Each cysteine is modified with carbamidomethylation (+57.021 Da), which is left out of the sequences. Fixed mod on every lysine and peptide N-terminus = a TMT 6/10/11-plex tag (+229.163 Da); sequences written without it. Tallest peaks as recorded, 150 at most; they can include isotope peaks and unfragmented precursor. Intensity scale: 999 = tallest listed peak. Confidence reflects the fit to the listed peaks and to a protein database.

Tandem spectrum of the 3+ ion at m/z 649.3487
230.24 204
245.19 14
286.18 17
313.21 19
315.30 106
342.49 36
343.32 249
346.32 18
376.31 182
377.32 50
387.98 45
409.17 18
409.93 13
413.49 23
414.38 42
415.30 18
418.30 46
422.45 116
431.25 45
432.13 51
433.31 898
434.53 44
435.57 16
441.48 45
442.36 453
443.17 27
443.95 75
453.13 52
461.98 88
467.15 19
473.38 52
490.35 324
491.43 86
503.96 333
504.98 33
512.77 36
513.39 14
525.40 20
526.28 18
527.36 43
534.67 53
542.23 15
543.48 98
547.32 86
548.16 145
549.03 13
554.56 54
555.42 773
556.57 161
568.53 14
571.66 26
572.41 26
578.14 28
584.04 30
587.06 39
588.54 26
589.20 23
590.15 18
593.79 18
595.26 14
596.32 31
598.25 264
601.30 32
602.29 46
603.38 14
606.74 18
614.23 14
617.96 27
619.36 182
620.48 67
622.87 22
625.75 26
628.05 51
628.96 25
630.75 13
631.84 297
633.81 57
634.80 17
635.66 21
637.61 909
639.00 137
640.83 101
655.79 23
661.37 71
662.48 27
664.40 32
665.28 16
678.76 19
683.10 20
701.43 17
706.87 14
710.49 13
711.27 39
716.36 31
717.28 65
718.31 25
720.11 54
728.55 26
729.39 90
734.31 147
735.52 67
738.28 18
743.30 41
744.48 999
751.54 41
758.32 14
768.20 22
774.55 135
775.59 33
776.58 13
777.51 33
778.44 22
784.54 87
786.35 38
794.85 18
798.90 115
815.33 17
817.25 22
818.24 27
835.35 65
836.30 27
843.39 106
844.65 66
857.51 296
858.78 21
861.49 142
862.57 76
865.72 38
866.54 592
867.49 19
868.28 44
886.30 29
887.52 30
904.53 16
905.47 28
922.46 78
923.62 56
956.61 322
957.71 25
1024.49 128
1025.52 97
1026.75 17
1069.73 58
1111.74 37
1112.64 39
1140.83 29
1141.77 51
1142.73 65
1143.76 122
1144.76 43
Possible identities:
1) FIGNLSYSTDENK, probability 99%
Mods: only the fixed ones; Molecular formula: C81[13C]8H138N18[15N]2O28; Monoisotopic mass: 1945.0199 Da; Cleavages seen: 9 of 12; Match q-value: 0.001; Measured neutral mass: 1945.024 Da; Termini: one end was not made by the enzyme; Order not shown by the fragments: F1-G3, E11-N12
Identified fragments:
m/z 376.31: y1+
m/z 619.36: y3+
m/z 734.31: y4+
m/z 835.35: y5+
m/z 922.46: y6+
m/z 461.98: y6++
m/z 543.48: y7++
m/z 547.32: b3+
m/z 661.37: b4+
m/z 774.55: b5+
m/z 861.49: b6+
m/z 1024.49: b7+
m/z 716.36: y4-H2O+
m/z 422.45: b6-H2O++
m/z 503.96: b7-H2O++
m/z 490.35: y2+ or b2+
m/z 620.48: y3+ isotope
m/z 662.48: b4+ isotope
m/z 775.59: b5+ isotope
m/z 836.30: y5+ isotope
m/z 862.57: b6+ isotope
m/z 923.62: y6+ isotope
m/z 1025.52: b7+ isotope

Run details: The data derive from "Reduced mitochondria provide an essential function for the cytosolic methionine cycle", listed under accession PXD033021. Sample: Paratrimastix pyriformis. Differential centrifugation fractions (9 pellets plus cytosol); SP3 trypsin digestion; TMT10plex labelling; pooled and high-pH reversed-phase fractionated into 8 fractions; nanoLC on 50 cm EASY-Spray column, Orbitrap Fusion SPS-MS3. enzyme=trypsin. Instrument and fragmentation method: Orbitrap Fusion, CID. Expect fragment mass errors of up to 0.5 m/z.